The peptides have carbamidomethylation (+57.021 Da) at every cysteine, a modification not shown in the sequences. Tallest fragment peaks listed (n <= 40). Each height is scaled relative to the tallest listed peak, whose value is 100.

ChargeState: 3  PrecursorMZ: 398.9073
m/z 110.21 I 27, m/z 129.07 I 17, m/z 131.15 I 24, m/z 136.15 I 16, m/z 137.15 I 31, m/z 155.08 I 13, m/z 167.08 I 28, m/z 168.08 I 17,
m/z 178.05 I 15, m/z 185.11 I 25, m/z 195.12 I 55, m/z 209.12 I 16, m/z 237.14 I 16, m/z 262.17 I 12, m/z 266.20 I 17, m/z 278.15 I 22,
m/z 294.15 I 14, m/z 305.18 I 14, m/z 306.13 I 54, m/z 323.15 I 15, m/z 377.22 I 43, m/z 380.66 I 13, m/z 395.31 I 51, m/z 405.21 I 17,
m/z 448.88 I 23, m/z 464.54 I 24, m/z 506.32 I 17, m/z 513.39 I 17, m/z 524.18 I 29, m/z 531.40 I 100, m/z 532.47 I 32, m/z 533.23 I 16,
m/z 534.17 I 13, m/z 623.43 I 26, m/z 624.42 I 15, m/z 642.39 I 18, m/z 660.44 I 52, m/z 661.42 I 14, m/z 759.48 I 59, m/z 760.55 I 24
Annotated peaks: H immonium = 110.21 | y1-H2O = 137.15 | y1 = 155.08 | y4++ = 266.20 | y7++ = 448.88 | y4-H2O = 513.39 | y4 = 531.40 | y4 M+1 = 532.47 | y5 = 660.44 | y5 M+1 = 661.42 | y6 = 759.48 | y6 M+1 = 760.55
Assignment: LQGHVEPLR[+10.0083]K[+8.0142] 0.99
Modifications: a heavy SILAC label on R9 and a heavy SILAC label on K10; Precursor mass error: +0.1 ppm; Explained intensity: 39%; Bonds covered: 5 of 9; Residues whose order the peaks leave open: L1-G3, P7-R9

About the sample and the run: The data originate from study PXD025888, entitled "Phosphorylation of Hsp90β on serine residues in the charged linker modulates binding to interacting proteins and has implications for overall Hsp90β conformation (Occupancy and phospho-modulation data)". Material from Homo sapiens was analysed. Analysis was carried out on Orbitrap Fusion. Low-resolution MS/MS; allow 0.5 m/z on fragment masses.